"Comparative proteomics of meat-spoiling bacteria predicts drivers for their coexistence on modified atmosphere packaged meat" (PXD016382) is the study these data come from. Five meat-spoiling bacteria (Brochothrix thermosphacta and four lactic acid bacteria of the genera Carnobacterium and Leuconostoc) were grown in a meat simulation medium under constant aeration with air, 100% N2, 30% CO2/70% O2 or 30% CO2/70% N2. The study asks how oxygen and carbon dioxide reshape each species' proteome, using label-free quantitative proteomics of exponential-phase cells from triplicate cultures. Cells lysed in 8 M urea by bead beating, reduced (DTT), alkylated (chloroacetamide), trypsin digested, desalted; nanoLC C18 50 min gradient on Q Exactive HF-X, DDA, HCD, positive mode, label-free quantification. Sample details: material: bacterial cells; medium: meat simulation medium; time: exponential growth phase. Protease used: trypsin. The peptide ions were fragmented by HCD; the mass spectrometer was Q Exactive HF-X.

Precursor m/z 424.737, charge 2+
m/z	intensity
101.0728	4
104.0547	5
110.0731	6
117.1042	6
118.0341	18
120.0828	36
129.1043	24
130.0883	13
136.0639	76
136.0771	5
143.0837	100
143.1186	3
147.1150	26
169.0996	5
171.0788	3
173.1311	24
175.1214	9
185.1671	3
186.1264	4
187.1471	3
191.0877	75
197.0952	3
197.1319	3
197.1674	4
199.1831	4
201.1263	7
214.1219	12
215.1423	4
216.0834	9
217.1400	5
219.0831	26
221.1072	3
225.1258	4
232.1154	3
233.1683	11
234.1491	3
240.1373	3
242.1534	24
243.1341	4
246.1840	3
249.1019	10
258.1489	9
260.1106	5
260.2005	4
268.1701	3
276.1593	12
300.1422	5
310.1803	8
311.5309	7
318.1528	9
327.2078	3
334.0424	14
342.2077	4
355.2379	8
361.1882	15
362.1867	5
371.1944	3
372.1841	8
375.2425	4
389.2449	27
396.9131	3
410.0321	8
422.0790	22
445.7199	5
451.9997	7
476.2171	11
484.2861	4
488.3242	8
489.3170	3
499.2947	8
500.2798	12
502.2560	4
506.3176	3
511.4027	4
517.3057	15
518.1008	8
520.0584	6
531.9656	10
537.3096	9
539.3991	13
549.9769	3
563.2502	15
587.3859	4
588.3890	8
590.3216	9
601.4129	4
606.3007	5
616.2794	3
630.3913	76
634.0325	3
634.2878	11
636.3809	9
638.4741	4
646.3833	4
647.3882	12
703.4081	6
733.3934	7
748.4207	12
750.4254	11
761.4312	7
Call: SMLQLEK
P(correct): 99%
Close rivals: none in contention
Molecular formula: C36H65N9O12S
Theoretical neutral mass: 847.4473 Da
Bond coverage: 6 of 6
Precursor neutral mass: 847.459 Da
Fragment annotation:
mz,ion
101.0728,imm Q
104.0547,imm M
129.1043,y_1-H2O
130.0883,y_1-NH3
147.1150,y_1
191.0877,a_2
219.0831,b_2
258.1489,y_2-H2O
276.1593,y_2
355.2379,int(LQL)
389.2449,y_3
484.2861,int(LQLE)
499.2947,y_4-H2O
500.2798,y_4-NH3
517.3057,y_4
630.3913,y_5
761.4312,y_6